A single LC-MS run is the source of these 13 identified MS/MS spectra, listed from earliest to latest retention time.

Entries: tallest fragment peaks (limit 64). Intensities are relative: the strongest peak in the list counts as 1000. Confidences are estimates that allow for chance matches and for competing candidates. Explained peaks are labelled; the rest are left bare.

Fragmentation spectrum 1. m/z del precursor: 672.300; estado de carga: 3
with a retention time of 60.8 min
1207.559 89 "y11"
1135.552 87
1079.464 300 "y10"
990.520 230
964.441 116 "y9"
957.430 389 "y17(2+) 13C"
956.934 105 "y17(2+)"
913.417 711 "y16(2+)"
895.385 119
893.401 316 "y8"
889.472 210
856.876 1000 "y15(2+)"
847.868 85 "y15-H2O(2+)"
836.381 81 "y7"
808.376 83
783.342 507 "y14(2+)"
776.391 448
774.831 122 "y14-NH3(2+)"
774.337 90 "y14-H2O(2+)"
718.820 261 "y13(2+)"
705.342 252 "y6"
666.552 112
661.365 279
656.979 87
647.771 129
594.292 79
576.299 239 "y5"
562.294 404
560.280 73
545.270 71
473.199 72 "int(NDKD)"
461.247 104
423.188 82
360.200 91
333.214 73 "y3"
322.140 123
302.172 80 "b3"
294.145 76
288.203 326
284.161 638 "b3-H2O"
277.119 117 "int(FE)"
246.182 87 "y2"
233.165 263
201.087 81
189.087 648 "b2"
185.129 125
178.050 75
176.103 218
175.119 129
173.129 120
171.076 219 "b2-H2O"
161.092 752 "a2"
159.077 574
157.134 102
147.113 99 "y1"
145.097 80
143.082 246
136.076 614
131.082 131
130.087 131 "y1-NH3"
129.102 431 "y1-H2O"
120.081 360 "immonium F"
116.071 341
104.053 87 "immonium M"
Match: TSLFENDKDAGMENESVK picked at isotope +1, 90%
Elemental formula: C83H132N22O34S
Bond coverage: 15 of 17
Taxon: Homo sapiens
Precursor neutral mass: 2013.878 Da (M+1 peak)
Order not fixed by the main ion series: N6-D7, N14-E15

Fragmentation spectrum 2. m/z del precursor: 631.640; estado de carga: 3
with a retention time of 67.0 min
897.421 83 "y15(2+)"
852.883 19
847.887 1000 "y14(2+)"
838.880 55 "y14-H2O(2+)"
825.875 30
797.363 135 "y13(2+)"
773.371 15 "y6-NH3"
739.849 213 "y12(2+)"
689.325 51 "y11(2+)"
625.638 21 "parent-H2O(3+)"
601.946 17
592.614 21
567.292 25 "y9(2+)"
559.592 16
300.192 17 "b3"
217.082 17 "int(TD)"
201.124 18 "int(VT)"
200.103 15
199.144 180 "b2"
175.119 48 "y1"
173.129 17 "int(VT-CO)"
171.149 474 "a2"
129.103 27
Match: VVTDTDETELARQMER, 90%
Elemental formula: C76H129N23O31S
Bond coverage: 7 of 15
Taxon: Homo sapiens
Precursor neutral mass: 1891.898 Da
Order not fixed by the main ion series: D6-E7, T8-E15

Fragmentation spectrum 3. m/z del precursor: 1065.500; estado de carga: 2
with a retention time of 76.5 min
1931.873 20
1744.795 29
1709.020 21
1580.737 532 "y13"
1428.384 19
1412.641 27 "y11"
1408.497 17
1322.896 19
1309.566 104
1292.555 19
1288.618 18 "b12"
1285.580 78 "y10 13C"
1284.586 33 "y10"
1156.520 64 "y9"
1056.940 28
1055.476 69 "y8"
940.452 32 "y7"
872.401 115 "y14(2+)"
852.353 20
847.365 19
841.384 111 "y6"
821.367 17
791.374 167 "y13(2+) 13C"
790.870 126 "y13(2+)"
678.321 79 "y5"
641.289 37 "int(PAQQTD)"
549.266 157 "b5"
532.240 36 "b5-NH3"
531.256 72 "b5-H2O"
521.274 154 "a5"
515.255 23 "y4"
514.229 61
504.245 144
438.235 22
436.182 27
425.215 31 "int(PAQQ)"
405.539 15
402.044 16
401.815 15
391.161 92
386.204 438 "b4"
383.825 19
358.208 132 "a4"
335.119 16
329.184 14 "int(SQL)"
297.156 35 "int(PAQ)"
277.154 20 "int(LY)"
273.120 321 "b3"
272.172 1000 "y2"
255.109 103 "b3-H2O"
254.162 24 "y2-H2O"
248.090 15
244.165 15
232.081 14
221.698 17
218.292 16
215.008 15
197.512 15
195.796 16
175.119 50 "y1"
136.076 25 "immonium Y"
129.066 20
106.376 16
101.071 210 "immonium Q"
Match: GSQLYPAQQTDVYYQDPR picked at isotope +1, 90%
Elemental formula: C94H137N25O32
Bond coverage: 13 of 17
Taxon: Homo sapiens
Precursor neutral mass: 2128.985 Da (M+1 peak)
Order not fixed by the main ion series: G1-Q3, P6-A7, Q15-D16

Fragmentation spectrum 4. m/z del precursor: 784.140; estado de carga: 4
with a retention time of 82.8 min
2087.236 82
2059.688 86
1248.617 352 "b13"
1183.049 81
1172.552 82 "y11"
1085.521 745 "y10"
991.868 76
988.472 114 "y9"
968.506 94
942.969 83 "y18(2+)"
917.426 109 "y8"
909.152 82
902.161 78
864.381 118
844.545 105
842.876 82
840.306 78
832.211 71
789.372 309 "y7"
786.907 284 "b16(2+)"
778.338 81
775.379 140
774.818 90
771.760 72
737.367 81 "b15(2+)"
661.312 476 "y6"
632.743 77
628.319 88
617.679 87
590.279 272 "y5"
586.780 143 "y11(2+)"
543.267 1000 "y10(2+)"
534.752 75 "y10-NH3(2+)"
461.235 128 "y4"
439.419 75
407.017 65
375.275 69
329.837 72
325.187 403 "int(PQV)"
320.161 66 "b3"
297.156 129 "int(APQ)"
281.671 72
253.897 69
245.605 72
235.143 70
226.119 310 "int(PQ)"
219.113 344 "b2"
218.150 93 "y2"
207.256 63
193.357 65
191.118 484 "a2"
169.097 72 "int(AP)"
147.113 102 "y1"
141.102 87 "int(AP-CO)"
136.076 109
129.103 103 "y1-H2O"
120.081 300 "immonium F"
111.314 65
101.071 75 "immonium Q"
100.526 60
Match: AFTGEGQKLGSTAPQVLSTSSPAQQAENEAK picked at isotope +1, 90%
Elemental formula: C132H214N38O50
Bond coverage: 15 of 30
Taxon: Homo sapiens
Precursor neutral mass: 3132.531 Da (M+1 peak)
Order not fixed by the main ion series: A1-F2, G4-A13, P14-Q15, L17-S20, N28-E29

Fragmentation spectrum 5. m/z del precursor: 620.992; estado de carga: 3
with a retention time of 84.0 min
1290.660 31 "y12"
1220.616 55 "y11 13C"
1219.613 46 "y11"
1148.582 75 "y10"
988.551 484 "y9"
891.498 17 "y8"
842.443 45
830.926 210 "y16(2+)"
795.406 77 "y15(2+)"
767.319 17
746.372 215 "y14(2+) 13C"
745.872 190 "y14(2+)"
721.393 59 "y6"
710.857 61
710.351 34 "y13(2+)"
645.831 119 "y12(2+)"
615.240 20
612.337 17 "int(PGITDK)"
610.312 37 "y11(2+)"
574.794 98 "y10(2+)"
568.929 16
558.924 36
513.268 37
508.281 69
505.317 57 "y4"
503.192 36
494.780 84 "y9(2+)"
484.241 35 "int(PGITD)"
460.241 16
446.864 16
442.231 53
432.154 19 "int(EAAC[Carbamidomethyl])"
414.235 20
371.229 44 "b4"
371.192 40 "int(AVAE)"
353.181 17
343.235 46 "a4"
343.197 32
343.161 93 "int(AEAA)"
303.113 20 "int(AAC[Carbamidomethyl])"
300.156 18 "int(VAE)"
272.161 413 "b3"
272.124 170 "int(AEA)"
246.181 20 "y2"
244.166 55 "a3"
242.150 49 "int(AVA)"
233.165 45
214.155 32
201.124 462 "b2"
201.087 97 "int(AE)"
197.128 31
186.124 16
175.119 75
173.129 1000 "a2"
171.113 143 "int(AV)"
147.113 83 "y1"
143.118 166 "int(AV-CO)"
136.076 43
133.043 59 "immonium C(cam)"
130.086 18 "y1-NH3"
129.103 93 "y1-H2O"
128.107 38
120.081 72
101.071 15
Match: SIAVAEAAC[Carbamidomethyl]PGITDKMVK, 99%
Elemental formula: C79H137N21O26S2
Bond coverage: 13 of 17
Taxon: Homo sapiens
Precursor neutral mass: 1859.954 Da
Order not fixed by the main ion series: S1-I2, G11-I12, T13-D14, K15-M16

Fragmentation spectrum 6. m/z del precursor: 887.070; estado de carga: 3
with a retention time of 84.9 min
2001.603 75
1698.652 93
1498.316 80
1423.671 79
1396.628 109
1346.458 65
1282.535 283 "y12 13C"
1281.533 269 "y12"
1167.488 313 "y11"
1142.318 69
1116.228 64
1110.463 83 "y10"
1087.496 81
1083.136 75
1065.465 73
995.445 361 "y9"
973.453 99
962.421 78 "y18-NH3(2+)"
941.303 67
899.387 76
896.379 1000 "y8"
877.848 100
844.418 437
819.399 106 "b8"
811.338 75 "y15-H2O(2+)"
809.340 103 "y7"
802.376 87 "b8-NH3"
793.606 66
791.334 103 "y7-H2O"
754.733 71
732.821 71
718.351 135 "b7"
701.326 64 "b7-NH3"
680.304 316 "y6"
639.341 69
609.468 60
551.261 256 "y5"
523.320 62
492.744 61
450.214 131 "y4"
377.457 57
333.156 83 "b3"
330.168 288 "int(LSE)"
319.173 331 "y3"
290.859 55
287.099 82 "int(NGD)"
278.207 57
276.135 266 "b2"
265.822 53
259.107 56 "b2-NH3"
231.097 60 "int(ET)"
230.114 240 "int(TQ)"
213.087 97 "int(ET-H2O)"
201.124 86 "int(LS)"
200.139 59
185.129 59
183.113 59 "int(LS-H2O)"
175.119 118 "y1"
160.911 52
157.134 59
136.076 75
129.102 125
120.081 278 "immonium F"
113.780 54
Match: FQGASNLTLSETQNGDVSEETMGSR picked at isotope +1, 85%; FQGASNLTLSETQN[Deamidated]GDVSEETMGSR, 5%
Elemental formula: C107H172N32O45S
Bond coverage: 15 of 24
Taxon: Homo sapiens
Precursor neutral mass: 2658.188 Da (M+1 peak)
Order not fixed by the main ion series: F1-Q2, A4-L7, L9-Q13, G23-S24

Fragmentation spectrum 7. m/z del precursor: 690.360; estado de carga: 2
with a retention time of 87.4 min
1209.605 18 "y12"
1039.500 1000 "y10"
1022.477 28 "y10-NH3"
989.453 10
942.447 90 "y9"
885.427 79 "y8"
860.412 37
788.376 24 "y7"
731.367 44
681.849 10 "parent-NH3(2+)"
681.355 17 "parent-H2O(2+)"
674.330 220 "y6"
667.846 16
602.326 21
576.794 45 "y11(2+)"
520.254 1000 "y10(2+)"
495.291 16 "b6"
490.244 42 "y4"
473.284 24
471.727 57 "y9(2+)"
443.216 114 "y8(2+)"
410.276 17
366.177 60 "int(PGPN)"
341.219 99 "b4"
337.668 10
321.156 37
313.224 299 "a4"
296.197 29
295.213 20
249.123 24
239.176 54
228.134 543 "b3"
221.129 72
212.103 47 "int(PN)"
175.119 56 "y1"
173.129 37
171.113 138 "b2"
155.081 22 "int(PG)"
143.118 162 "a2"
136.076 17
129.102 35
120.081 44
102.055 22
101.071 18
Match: GIGLPGPNPSPMSR, 99%
Elemental formula: C59H98N18O18S
Bond coverage: 9 of 13
Taxon: Homo sapiens
Precursor neutral mass: 1378.705 Da
Order not fixed by the main ion series: G1-I2, P9-S10, P11-S13

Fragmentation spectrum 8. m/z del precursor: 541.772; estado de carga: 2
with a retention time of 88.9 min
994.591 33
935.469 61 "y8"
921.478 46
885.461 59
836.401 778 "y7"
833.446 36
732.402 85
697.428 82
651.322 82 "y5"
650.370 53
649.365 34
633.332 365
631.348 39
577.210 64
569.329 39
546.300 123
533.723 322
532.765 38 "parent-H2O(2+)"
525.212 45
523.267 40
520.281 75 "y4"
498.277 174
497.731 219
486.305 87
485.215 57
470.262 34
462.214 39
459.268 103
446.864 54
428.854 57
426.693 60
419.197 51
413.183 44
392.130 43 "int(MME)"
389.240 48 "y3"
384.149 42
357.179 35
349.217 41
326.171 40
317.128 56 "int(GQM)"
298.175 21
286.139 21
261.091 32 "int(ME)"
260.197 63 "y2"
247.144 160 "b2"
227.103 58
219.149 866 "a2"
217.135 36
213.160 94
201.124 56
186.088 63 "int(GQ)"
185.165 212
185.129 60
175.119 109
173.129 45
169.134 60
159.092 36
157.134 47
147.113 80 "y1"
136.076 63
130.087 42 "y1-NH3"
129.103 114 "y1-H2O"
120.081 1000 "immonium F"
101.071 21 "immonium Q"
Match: FVGQMMEIK, 99%
Elemental formula: C48H79N11O13S2
Bond coverage: 7 of 8
Taxon: Homo sapiens
Precursor neutral mass: 1081.529 Da
Order not fixed by the main ion series: G3-Q4
Probably co-isolated: VLTTTALSTVSSGVQR (3+, m/z 540.64): y1 at 175.119; b2 at 213.160; y4 at 459.268; y5 at 546.300; y6 at 633.332; y7 at 732.402; y8 at 833.446

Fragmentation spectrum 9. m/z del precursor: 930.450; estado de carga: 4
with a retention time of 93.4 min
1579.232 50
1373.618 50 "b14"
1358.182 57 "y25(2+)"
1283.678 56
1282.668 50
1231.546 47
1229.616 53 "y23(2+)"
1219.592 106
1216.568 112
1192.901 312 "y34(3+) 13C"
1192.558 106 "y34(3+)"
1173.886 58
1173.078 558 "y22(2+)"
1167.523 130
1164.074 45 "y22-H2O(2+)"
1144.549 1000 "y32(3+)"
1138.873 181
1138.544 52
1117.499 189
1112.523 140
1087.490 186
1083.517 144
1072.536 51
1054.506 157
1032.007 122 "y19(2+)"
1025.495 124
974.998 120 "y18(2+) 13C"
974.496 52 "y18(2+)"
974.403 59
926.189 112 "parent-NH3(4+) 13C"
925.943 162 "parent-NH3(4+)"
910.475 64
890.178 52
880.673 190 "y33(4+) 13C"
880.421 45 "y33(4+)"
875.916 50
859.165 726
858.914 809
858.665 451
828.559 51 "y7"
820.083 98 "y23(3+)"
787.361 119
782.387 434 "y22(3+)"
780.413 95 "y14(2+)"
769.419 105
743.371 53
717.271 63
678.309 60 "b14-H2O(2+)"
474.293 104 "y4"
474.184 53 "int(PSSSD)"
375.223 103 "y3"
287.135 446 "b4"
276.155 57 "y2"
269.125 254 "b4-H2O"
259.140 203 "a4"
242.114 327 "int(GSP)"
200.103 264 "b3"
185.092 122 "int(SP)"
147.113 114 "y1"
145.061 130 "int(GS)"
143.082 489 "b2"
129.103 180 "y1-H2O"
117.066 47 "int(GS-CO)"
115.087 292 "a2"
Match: AAGSPSSSDQDEKLPGQDESTAGTSEQNDILKVVEK picked at isotope +1, 90%
Elemental formula: C152H249N43O65
Bond coverage: 14 of 35
Taxon: Homo sapiens
Precursor neutral mass: 3717.771 Da (M+1 peak)
Order not fixed by the main ion series: P5-D11, E12-K13, P15-Q17, E19-A22, G23-D29, I30-K32

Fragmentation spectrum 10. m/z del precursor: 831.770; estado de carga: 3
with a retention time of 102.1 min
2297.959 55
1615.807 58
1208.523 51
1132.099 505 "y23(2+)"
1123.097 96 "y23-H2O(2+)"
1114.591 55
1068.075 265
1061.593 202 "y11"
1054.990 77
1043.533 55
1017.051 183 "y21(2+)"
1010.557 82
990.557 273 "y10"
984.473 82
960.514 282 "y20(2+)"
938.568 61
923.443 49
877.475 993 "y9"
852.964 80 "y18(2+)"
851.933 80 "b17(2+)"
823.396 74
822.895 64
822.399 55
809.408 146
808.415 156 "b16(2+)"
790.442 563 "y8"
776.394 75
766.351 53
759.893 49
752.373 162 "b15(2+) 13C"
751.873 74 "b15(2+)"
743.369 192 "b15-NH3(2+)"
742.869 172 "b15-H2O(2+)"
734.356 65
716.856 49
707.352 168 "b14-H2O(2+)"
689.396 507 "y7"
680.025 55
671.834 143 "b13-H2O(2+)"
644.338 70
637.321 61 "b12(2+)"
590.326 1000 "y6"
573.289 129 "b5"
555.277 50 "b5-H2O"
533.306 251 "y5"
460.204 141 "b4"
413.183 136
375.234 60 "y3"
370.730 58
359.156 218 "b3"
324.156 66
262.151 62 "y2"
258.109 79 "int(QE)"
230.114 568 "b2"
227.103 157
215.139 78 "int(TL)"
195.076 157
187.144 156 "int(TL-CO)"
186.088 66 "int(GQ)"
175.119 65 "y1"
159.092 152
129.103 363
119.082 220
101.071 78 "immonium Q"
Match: TQETLSQAGQKTSAALSTVGSAISR picked at isotope +1, 90%
Elemental formula: C102H178N32O40
Bond coverage: 16 of 24
Taxon: Homo sapiens
Precursor neutral mass: 2492.288 Da (M+1 peak)
Order not fixed by the main ion series: T1-Q2, S6-Q7, A8-T12, S13-A14, S21-A22

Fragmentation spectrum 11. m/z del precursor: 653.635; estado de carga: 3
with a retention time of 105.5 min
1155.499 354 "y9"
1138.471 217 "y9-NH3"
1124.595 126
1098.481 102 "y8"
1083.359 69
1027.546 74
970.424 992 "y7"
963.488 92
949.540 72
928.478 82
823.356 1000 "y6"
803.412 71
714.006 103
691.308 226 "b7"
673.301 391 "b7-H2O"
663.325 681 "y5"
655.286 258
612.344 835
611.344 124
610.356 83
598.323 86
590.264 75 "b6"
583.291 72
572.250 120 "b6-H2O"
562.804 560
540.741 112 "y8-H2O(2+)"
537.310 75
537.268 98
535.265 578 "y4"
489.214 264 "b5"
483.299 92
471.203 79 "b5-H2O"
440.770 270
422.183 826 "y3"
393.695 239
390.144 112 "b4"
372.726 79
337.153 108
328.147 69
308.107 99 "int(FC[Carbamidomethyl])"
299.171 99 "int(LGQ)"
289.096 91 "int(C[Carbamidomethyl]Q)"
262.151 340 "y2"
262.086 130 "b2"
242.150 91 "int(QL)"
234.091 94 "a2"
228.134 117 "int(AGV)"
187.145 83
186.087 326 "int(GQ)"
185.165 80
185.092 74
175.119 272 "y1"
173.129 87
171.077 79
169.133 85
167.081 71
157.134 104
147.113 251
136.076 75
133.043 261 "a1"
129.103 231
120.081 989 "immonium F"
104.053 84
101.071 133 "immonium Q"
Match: C[Carbamidomethyl]TAGVTTLGQFC[Carbamidomethyl]QLC[Carbamidomethyl]SR, 99%
Elemental formula: C79H131N25O27S3
Bond coverage: 14 of 16
Taxon: Homo sapiens
Precursor neutral mass: 1957.883 Da
Order not fixed by the main ion series: C1-T2, A3-G4

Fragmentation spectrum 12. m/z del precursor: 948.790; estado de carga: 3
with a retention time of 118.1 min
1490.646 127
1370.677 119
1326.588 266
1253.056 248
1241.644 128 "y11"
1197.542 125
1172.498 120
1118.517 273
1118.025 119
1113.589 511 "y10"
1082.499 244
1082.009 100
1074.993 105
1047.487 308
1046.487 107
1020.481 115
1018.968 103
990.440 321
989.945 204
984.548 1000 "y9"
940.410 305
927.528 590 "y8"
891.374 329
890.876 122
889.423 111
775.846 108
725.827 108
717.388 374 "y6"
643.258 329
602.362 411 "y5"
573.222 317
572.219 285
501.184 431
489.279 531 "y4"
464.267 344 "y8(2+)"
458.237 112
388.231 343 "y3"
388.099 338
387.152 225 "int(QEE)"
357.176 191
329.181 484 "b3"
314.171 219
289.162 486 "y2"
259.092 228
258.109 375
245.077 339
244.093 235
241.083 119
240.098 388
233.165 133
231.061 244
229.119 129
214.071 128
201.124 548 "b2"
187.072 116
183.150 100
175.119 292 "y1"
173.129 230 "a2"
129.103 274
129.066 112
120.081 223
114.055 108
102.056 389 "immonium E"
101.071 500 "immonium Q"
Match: SIQMNQAENSLQEEQEGPLDLTVNR picked at isotope +1, 90%
Elemental formula: C116H191N35O46S
Bond coverage: 12 of 24
Taxon: Homo sapiens
Precursor neutral mass: 2843.348 Da (M+1 peak)
Order not fixed by the main ion series: S1-I2, M4-E14, P18-L19

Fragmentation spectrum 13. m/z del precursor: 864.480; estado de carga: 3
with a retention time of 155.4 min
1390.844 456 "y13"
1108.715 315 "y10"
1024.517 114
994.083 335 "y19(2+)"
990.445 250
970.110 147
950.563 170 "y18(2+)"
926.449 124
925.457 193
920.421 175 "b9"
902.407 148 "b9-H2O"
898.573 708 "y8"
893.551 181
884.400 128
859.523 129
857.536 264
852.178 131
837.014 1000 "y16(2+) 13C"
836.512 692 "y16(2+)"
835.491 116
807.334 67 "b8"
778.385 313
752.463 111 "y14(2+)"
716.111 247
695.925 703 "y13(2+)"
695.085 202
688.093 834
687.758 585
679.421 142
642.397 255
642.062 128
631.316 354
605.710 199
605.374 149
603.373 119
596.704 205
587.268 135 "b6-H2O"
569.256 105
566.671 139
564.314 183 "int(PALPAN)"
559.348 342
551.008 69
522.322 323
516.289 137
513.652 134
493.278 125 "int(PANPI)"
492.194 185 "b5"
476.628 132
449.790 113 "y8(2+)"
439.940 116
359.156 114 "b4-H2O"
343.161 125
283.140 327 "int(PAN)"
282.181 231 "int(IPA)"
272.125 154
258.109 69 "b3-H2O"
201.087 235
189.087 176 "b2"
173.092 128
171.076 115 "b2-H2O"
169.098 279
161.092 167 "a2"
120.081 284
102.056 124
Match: TSSTDLSDIPALPANPIPVIKNSIK, 90%
Elemental formula: C115H195N29O38
Bond coverage: 10 of 24
Taxon: Homo sapiens
Precursor neutral mass: 2590.418 Da
Order not fixed by the main ion series: T1-S2, S3-D5, P10-A11, P13-N15, P16-I17, P18-K25

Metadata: Source species: Homo sapiens. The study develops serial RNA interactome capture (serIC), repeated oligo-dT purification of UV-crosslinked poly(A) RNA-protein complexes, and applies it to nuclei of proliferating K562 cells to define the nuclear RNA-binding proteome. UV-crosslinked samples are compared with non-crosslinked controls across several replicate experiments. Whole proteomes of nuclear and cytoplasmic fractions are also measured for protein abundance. Cleaved with trypsin. How were the ions fragmented? By HCD.